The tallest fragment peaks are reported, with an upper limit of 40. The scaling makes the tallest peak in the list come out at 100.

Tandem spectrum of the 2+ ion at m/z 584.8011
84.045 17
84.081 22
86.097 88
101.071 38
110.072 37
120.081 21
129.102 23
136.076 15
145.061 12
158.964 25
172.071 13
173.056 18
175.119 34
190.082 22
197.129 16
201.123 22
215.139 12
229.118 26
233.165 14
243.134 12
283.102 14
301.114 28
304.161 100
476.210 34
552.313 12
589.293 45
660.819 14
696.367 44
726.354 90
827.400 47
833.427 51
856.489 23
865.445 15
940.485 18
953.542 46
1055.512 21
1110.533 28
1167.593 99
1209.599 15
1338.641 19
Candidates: {"LDLTHLGDER": 0.99}
Molecular formula: C49H81N15O18 | Calculated monoisotopic mass: 1167.5884 Da | Error: -0.6 ppm | Matched intensity: 52% | Cleavages seen: 8 of 9 | From protein: succinate dehydrogenase (sdhA, A0A060HMQ1) | Position in protein: 307-316 | Precursor neutral mass: 1167.588 Da
Identified fragments: y1 +R 175.119; y2 +E 304.161; y4 +GD 476.210; y5 +L 589.293; y6 +H 726.354; y7 +T 827.400; y8 +L 940.485; y9 +D 1055.512; b2 +LD 229.118; b8 865.445; a2 201.123; int GD-CO 145.061; int GD 173.056; int LT-H2O 197.129; int LT 215.139; imm E-H2O 84.045; imm L/I 86.097; imm H 110.072

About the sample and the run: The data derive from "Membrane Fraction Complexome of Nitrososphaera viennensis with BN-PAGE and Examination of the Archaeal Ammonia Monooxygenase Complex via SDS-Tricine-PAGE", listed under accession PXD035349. Species sampled: Nitrososphaera viennensis EN76. Experimental condition: strain: EN76; material: membrane fraction; medium: freshwater medium with ammonium chloride and pyruvate; setting: continuous bioreactor culture; extract: n-dodecyl-beta-D-maltoside solubilised membrane proteins, gel bands. The protease here was trypsin. The spectra were recorded on Q Exactive HF. Processing: isotope clusters collapsed and converted to charge 1; other peaks left as measured.